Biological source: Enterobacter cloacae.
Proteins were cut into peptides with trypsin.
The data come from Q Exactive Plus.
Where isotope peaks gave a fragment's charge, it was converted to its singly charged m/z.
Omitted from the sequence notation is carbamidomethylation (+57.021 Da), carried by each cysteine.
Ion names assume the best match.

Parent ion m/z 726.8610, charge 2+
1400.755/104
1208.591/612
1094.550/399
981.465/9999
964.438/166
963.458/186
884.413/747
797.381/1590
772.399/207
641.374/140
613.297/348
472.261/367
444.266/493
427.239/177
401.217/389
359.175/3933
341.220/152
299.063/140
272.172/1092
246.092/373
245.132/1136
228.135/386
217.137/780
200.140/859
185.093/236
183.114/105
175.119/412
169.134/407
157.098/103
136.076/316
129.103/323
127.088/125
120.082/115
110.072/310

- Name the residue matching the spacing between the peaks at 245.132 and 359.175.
  The residue matching the gap of 114.043 is asparagine (N), residue mass 114.043.

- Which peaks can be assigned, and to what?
  y9: 981.47
b3: 359.18
y7: 797.38
b2: 245.13
y2: 272.17
NL-CO internal: 200.14
a2: 217.14
y8: 884.41
y11: 1208.59
a4: 444.27
y1: 175.12
y10: 1094.55
y3: 401.22
NL internal: 228.14
MN internal: 246.09
b4: 472.26
y5: 613.30
PS internal: 185.09
y9-H2O: 963.46
y9-NH3: 964.44
PS-CO internal: 157.10

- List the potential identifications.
  LMNLPSPSPDEPR
Probability correct: 99%
Lower-ranked matches: n/a